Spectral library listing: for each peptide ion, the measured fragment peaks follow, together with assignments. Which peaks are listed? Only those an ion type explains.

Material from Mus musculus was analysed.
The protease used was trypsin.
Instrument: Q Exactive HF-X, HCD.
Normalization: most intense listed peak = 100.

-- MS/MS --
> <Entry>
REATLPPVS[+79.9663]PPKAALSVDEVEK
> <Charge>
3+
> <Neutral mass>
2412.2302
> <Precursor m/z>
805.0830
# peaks
(772.426;100) "precursor-98(3+)"; (571.320;18) "b5"; (691.880;15) "y13(2+)"; (933.515;14) "b9-98"; (971.028;6) "b19-98(2+)"; (906.505;6) "b18-98(2+)"; (515.789;6) "b10-98(2+)"; (1285.699;5) "y12"; (276.156;5) "y2"; (1060.551;5) "y10";
(258.145;4) "y2-18"; (864.491;4) "b8"; (989.521;3) "y9"; (872.976;3) "y17-98(2+)"; (726.398;3) "y14-98(2+)"; (918.486;3) "y8"; (921.966;3) "y17(2+)"; (504.268;3) "y4"; (663.879;3) "b13-98(2+)"; (1085.078;3) "b21-98(2+)";
(334.688;2) "b6(2+)"; (1030.560;2) "b10-98"; (628.367;2) "b12-98(2+)"; (375.223;2) "y3"; (836.503;2) "a8"
Probability: 99%

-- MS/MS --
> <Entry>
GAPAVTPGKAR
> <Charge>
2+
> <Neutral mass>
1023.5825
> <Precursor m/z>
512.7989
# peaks
(448.770;100) "y9(2+)"; (528.327;39) "y5"; (169.097;38) "int AP"; (629.373;35) "y6"; (84.081;27) "imm. K-17"; (728.445;21) "y7"; (141.102;19) "int AP-28"; (268.165;16) "int PAV"; (101.072;14) "a2"; (297.156;13) "b4";
(72.081;12) "imm. V"; (369.214;12) "int PAVT"; (799.474;10) "y8"; (175.119;10) "y1"; (226.119;9) "b3"; (439.766;9) "y9-18(2+)"; (269.161;6) "a4"; (396.224;5) "b5"
Probability: 99%